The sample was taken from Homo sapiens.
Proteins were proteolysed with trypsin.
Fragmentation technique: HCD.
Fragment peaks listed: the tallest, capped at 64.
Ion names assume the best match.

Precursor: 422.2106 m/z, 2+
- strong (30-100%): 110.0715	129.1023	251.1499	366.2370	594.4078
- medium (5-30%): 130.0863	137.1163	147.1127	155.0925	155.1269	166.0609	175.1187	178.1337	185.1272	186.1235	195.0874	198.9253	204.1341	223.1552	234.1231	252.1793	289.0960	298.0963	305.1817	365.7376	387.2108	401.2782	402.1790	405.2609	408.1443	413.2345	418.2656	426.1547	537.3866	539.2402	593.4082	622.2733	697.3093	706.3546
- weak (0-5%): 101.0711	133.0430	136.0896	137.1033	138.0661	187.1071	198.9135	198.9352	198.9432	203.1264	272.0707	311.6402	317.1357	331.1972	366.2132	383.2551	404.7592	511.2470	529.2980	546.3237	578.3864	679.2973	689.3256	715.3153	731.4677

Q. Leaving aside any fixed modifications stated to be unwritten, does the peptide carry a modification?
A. Yes, modified as follows: carbamidomethylation on C2.

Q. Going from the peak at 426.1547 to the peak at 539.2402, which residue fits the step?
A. Taking the difference yields 113.0855, in agreement with leucine or isoleucine (L/I), residue mass 113.0841.

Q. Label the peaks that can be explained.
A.
101.0711: immonium Q
110.0715: immonium H
129.1023: y(1)-18
130.0863: y(1)-17
133.0430: immonium C(cam)
147.1127: y(1)
186.1235: y(2)-18
187.1071: y(2)-17
204.1341: y(2)
298.0963: b(2)
305.1817: y(3)
311.6402: b(5)-18^2
402.1790: internal-C(cam)QL
408.1443: b(3)-18
418.2656: y(4)
426.1547: b(3)
511.2470: a(4)
529.2980: y(5)-17
539.2402: b(4)
546.3237: y(5)
622.2733: b(5)-18
679.2973: b(6)-18
689.3256: y(6)-17
697.3093: b(6)
706.3546: y(6)

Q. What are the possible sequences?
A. HC(cam)QLTGK
Posterior probability: 99%

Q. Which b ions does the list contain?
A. b2, b3, b4 and b6.